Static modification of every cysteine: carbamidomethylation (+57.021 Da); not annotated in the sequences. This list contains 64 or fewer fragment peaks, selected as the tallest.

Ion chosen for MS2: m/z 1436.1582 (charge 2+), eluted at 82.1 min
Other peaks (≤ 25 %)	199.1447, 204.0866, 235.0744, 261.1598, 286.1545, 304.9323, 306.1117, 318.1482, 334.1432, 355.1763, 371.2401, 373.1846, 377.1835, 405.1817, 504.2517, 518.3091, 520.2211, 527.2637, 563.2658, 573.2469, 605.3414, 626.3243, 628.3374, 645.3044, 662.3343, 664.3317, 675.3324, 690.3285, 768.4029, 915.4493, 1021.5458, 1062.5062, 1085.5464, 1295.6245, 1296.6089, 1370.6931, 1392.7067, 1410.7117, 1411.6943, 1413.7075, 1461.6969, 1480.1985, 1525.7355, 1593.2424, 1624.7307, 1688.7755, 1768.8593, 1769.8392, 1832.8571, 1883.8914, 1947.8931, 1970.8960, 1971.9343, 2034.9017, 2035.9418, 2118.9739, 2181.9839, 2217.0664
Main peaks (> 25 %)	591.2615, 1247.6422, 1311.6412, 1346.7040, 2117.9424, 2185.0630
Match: WVSM[+15.9949]AVFSDGSYDVPEGLM[+15.9949]YSFPVR, confident
Modified residues: oxidation on M4 and oxidation on M19
Theoretical neutral mass: 2870.2932 Da
Mass error: +3.0 ppm
Cleavages seen: 17 of 24
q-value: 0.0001
Precursor neutral mass: 2870.302 Da
Order not fixed by the main ion series: W1-V2, G10-Y12, P15-E16, G17-L18, P23-R25
Labelled peaks: 371.2401 is y(3) +PVR; 518.3091 is y(4) +F; 605.3414 is y(5) +S; 768.4029 is y(6) +Y; 915.4493 is y(7) +M[+15.9949]; 1085.5464 is y(9) +GL; 1311.6412 is y(11) +PE; 1410.7117 is y(12) +V; 1525.7355 is y(13) +D; 1832.8571 is y(16) +GSY; 1947.8931 is y(17) +D; 2034.9017 is y(18) +S; 2181.9839 is y(19) +F; 286.1545 is b(2) +WV; 373.1846 is b(3) +S; 520.2211 is b(4) +M[+15.9949]; 591.2615 is b(5) +A; 690.3285 is b(6) +V; 1021.5458 is y(9)-64; 1247.6422 is y(11)-64; 1346.7040 is y(12)-64; 1392.7067 is y(12)-18; 1768.8593 is y(16)-64; 1883.8914 is y(17)-64; 355.1763 is b(3)-18; 527.2637 is b(5)-64; 573.2469 is b(5)-18; 563.2658 is a(5); 662.3343 is a(6); 306.1117 is int(SM[+15.9949]A); 318.1482 is int(M[+15.9949]AV); 334.1432 is int(VSM[+15.9949]); 405.1817 is int(VSM[+15.9949]A)

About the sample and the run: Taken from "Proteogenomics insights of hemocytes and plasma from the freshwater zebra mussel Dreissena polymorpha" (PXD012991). Taxonomy: Dreissena polymorpha. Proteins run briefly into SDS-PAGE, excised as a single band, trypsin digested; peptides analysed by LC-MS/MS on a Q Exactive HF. Digestion protease: trypsin.